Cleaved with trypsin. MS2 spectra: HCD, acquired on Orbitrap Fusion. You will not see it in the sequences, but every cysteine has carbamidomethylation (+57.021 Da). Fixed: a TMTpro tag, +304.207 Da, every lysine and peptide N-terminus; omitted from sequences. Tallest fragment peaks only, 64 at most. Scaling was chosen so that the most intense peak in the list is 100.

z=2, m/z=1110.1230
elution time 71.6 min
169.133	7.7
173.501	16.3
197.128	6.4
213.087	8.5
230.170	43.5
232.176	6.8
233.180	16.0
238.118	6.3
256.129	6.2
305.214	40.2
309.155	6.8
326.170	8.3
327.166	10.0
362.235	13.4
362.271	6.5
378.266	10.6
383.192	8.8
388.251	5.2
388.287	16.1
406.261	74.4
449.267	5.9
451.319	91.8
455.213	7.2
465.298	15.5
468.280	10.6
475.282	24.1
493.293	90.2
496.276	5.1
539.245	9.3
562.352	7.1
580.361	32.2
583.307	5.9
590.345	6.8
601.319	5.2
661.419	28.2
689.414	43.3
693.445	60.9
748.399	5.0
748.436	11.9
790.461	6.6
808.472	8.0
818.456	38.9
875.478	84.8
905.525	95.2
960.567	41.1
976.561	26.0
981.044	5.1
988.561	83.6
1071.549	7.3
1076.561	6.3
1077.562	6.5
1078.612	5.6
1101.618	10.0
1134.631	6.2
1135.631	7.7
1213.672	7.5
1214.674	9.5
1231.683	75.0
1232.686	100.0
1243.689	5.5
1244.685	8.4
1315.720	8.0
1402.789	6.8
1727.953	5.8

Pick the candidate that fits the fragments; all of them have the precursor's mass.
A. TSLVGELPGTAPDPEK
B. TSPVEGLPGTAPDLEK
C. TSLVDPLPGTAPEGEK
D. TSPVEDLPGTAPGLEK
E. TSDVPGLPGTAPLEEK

Option: B; peptide: TSPVEGLPGTAPDLEK.

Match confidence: 99%
Annotation: 169.133 internal-PV-CO, 197.128 internal-PV, 213.087 internal-PD, 238.118 internal-PGT-H2O, 256.129 internal-PGT, 305.214 tag ion, 326.170 internal-PVE, 327.166 internal-PGTA, 378.266 a1, 383.192 internal-PVEG, 406.261 b1, 451.319 y1, 455.213 internal-PDLE, 465.298 a2, 475.282 b2-H2O, 493.293 b2, 496.276 internal-PVEGL, 539.245 internal-PGTAPD, 562.352 a3, 580.361 y2, 590.345 b3, 661.419 a4, 689.414 b4, 693.445 y3, 790.461 y4-H2O, 808.472 y4, 818.456 b5, 875.478 b6, 905.525 y5, 960.567 a7, 976.561 y6, 988.561 b7, 1101.618 p-NH3 2+, 1134.631 y8, 1135.631 y8 isotope, 1213.672 y9-H2O, 1214.674 y9-H2O isotope, 1231.683 y9, 1232.686 y9 isotope, 1243.689 b10, 1244.685 b10 isotope